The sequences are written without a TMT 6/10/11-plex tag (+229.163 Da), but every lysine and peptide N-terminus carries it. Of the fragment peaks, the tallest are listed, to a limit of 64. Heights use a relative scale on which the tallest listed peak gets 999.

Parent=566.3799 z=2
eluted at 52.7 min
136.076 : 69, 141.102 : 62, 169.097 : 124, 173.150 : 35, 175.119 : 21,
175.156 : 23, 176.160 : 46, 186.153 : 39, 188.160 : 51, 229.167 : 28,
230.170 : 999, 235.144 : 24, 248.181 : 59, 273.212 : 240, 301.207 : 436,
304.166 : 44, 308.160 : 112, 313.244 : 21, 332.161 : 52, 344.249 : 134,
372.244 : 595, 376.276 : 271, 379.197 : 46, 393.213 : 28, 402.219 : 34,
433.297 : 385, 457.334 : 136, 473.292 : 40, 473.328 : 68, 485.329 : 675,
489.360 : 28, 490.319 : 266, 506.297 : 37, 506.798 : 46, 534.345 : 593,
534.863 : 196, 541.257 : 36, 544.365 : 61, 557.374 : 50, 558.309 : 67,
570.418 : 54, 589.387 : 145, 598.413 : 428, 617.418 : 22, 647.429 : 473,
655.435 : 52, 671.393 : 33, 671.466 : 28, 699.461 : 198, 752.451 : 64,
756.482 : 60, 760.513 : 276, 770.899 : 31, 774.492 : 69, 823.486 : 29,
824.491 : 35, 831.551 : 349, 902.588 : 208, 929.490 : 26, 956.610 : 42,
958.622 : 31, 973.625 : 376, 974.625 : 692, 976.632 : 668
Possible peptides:
- AALLTGK: 99%
Modifications: only the fixed ones; Theoretical neutral mass: 1130.7429 Da; Mass error: +2.1 ppm; Matched intensity: 60%; Bonds covered: 6 of 6; Neutral mass: 1130.745 Da; Order not shown by the fragments: none
Fragment annotation:
* 376.276 = y1
* 433.297 = y2
* 534.345 = y3
* 647.429 = y4
* 760.513 = y5
* 831.551 = y6
* 301.207 = b1
* 372.244 = b2
* 485.329 = b3
* 598.413 = b4
* 699.461 = b5
* 756.482 = b6
* 273.212 = a1
* 344.249 = a2
* 457.334 = a3
* 570.418 = a4
* 671.466 = a5
* 557.374 = precursor-H2O 2+
* 230.170 = tag ion

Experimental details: Material from Drosophila melanogaster was analysed. Sample details: run type: fraction series; strain: w1118; material: thorax (skeletal muscle), male; mixed conditions: age 1 week and 8 weeks; fraction: 14. Digestion protease: trypsin. Instrument = Orbitrap Fusion; fragmentation = HCD.